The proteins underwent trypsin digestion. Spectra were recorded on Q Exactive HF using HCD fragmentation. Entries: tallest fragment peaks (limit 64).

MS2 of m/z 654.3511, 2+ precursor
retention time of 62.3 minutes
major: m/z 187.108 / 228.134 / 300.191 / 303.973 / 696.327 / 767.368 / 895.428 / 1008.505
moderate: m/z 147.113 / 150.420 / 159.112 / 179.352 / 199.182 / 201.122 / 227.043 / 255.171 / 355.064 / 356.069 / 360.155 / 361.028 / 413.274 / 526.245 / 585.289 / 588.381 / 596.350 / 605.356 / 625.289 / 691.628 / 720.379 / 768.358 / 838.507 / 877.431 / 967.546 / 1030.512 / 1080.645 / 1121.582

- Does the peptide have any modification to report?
  No, nothing to report.

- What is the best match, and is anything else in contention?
  SVLIQAAESAYR [99%]

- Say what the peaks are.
  625.289: y5+, 696.327: y6+, 767.368: y7+, 895.428: y8+, 1008.505: y9+, 1121.582: y10+, 187.108: b2+, 300.191: b3+, 413.274: b4+, 877.431: y8-H2O+, 159.112: a2+